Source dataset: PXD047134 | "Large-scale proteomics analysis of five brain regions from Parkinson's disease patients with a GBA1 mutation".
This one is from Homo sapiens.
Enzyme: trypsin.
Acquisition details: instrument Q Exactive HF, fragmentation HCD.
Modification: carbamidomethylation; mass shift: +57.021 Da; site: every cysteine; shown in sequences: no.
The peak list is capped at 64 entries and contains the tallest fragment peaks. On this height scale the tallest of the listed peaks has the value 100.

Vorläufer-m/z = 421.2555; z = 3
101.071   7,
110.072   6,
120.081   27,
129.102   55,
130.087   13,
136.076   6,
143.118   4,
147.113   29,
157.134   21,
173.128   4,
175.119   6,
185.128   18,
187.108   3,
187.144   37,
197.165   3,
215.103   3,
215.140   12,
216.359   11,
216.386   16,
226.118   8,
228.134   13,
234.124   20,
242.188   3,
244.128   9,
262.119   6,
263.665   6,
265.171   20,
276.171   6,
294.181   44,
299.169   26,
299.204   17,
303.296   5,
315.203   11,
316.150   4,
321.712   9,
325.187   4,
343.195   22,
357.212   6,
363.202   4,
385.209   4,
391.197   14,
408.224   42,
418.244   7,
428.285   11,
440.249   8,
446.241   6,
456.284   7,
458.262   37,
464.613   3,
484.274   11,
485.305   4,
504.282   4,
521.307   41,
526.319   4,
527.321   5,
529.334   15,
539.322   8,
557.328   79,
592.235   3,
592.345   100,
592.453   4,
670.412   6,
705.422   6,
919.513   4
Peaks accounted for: 120.081 imm F; 129.102 y1-H2O; 130.087 y1-NH3; 147.113 y1; 157.134 internal IA-CO; 185.128 internal IA; 187.108 internal DV-CO; 187.144 a2; 215.103 internal DV; 215.140 b2; 228.134 internal LN; 234.124 internal NF-CO; 242.188 internal LK; 244.128 internal KD; 262.119 internal NF; 276.171 y2-H2O; 294.181 y2; 299.169 internal ALN; 343.195 internal KDV; 357.212 internal LKD; 391.197 y3-NH3; 408.224 y3; 440.249 b4-H2O; 446.241 internal ALNF; 456.284 internal LKDV; 458.262 b4; 504.282 y4-NH3; 521.307 y4; 529.334 a5; 539.322 b5-H2O; 557.328 b5; 592.345 y5; 670.412 b6; 705.422 y6
Ranked matches:
#1 TLKDVIALNFK, secure
Chemical formula: C59H100N14O16
Calculated monoisotopic mass: 1260.7442 Da
Mass error: +0.4 ppm
Matched intensity: 78%
Bond coverage: 8 of 10
Residues whose order the peaks leave open: T1-L2, K3-D4